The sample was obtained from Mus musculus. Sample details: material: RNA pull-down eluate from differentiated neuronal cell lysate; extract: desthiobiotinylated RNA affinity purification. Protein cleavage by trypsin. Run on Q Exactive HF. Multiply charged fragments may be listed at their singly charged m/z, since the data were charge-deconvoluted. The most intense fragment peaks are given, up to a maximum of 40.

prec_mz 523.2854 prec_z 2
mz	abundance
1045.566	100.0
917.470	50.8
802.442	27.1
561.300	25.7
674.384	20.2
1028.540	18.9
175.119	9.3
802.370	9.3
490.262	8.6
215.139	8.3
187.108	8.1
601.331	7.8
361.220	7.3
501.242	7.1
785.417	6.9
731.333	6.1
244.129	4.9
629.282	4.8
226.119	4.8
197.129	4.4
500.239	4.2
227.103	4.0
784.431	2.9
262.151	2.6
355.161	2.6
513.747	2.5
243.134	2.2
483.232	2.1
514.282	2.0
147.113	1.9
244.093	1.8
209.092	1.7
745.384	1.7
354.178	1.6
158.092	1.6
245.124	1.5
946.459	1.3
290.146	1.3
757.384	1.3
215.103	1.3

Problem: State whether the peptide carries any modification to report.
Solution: None to report.

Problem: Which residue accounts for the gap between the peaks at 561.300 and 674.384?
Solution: The residue mass of leucine or isoleucine (L/I) is 113.084, which matches the gap of 113.084.

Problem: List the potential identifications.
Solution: KDQLAEVSR
Confidence: high, 99%

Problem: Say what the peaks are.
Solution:
* 158.092 = y1-NH3+
* 175.119 = y1+
* 187.108 = internal VS
* 226.119 = b2-H2O+
* 227.103 = b2-NH3+
* 244.093 = internal DQ
* 244.129 = b2+
* 245.124 = y2-NH3+
* 262.151 = y2+
* 354.178 = b3-H2O+
* 355.161 = b3-NH3+
* 361.220 = y3+
* 490.262 = y4+
* 514.282 = parent-H2O++
* 561.300 = y5+
* 674.384 = y6+
* 785.417 = y7-NH3+
* 802.442 = y7+
* 917.470 = y8+
* 1045.566 = parent+

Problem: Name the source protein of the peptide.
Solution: IgE-binding protein (Iap, P03975), residues 96 to 104; it is shared, with other genes numbering 1.

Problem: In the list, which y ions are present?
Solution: y1, y2, y3, y4, y5, y6, y7 and y8.

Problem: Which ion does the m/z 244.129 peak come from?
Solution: At m/z 244.129 the ion is b2+, which denotes the first 2 residues (KD), charge 1+.